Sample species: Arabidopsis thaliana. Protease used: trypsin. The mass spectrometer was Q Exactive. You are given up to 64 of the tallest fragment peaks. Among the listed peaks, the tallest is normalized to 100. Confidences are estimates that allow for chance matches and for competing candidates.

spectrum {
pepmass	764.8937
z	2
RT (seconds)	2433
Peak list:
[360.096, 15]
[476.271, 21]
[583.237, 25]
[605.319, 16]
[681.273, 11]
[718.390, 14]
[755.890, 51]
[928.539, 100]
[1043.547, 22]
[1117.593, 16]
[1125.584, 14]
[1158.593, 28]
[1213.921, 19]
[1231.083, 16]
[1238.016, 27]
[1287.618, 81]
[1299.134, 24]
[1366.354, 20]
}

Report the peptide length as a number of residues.
It has 13 residues.

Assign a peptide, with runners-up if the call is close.
QLEDDPLLETLDK, probability 99%

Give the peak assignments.
mz,ion
476.271,y4
605.319,y5
718.390,y6
928.539,y8
1043.547,y9
1158.593,y10
1287.618,y11
583.237,b5-H2O
681.273,b6-NH3
755.890,p-H2O++

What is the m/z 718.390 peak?
It is y6 at m/z 718.390: the last 6 residues (LETLDK), charge 1+.

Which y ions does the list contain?
y4, y5, y6, y8, y9, y10 and y11.

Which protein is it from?
(thale cress) hypothetical protein (AT9943_LOCUS11870, A0A7G2ES73), residues 268 to 280; number of other genes with the same peptide: 1.

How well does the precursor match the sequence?
The calculated value is m/z 764.8907, and the resulting error is +3.9 ppm.